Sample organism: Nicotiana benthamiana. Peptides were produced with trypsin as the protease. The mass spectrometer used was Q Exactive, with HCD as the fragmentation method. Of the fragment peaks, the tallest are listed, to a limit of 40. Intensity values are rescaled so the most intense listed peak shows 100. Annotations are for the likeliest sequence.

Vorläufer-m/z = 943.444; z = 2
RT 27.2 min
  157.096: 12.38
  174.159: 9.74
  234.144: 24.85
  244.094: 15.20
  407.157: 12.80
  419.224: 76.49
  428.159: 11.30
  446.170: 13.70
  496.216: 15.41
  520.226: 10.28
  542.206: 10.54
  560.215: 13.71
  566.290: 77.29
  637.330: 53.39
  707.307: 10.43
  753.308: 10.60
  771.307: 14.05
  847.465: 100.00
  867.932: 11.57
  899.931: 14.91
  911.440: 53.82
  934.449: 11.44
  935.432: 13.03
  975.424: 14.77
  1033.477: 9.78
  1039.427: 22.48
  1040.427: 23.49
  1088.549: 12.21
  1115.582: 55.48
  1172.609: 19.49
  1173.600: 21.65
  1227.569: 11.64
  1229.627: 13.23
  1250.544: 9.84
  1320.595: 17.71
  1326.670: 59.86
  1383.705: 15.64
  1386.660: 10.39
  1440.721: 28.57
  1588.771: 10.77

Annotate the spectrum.
234.144 (y2 +SK) | 419.224 (y4 +GQ) | 566.290 (y5 +F) | 637.330 (y6 +A) | 847.465 (y8 +PL) | 1115.582 (y11 +PGN) | 1172.609 (y12 +G) | 1229.627 (y13 +G) | 1326.670 (y14 +P) | 1383.705 (y15 +G) | 1440.721 (y16 +G) | 899.931 (y20²⁺) | 446.170 (b5) | 560.215 (b7 +GG) | 771.307 (b10 +PGG) | 1039.427 (b13 +PGN) | 1320.595 (b16 +PLA) | 867.932 (y20-CH4SO²⁺) | 428.159 (b5-H2O) | 496.216 (b7-CH4SO) | 542.206 (b7-H2O) | 707.307 (b10-CH4SO) | 975.424 (b13-CH4SO) | 157.096 (a2) | 911.440 (parent-CH4SO²⁺) | 934.449 (parent-H2O²⁺) | 1040.427 (b13 isotope)

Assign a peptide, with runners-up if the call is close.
{"SPGGM[+15.9949]GGPGGPGNPLAFGQSK": "99%"}